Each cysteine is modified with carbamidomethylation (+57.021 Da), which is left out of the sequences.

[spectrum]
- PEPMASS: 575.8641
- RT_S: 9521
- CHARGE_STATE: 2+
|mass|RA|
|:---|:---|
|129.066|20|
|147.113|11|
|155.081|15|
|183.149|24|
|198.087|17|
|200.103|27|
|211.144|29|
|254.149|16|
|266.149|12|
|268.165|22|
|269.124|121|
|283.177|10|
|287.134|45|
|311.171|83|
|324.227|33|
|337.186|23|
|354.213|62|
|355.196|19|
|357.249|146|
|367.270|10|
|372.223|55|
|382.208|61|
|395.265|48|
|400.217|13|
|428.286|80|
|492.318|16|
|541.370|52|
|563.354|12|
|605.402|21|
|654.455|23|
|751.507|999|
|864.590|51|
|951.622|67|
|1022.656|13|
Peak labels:
147.11,y1 +K
357.25,y3 +PI
428.29,y4 +A
541.37,y5 +I
654.46,y6 +I
751.51,y7 +P
864.59,y8 +I
951.62,y9 +S
1022.66,y10 +A
129.07,b2 +AG
200.10,b3 +A
287.13,b4 +S
400.22,b5 +I
269.12,b4-H2O
382.21,b5-H2O
372.22,a5
183.15,IP-CO internal
211.14,IP internal
324.23,IPI internal
395.27,PIIA internal
492.32,PIIAP internal
605.40,PIIAPI internal
Best candidate: AGASIPIIAPIK
Confidence: 0.99
Could also be: none
PTMs: none | Formula: C54H95N13O14 | Theoretical neutral mass: 1149.7121 Da | Precursor mass error: +1.3 ppm | Cleavages seen: 9 of 11 | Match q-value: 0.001 | Measured neutral mass: 1149.714 Da

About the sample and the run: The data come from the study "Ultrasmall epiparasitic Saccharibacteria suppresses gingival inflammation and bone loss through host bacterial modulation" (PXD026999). Taxonomy: Schaalia odontolytica. Sample details: material: cell wall; medium: brain heart infusion (BHI) broth; time: 24 h growth; extract: mutanolysin-released cell wall proteins. Enzymatic digestion was performed using trypsin. Instrument: Orbitrap Fusion.